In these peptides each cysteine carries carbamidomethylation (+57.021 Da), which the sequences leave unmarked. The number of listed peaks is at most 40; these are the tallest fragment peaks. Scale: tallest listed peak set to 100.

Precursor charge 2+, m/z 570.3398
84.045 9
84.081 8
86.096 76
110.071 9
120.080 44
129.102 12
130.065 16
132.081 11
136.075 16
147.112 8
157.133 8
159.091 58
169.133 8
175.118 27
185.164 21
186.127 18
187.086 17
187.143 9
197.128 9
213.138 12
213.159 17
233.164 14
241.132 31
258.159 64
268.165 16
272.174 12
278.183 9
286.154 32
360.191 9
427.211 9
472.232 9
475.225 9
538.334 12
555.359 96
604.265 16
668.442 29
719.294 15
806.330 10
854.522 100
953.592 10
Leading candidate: WVWIPVAIR
Confidence: 99%
Elemental formula: C58H86N14O10; Precursor error: -0.1 ppm; Backbone bonds with an ion: 5 of 8; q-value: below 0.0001; Species: Mytilus edulis; Order taken from the database: P5-I8
Identified fragments:
ion	m/z
imm. L/I	86.096
imm. W	159.091
int. PV-28	169.133
y(1)	175.118
int. PV	197.128
a(2)	258.159
int. PVA	268.165
y(5)^2	278.183
b(2)	286.154
b(3)	472.232
y(5)-17	538.334
y(5)	555.359
y(6)	668.442
y(7)	854.522
y(8)	953.592

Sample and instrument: The biological material was derived from Mytilus edulis. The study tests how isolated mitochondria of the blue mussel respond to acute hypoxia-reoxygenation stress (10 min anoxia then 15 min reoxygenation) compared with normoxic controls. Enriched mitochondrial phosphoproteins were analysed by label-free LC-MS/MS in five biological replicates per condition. Conditions of this sample: material: digestive gland mitochondria; extract: phosphoprotein enrichment; treatment: hypoxia-reoxygenation (10 min anoxia, 15 min reoxygenation). enzyme=trypsin. Spectra from Q Exactive.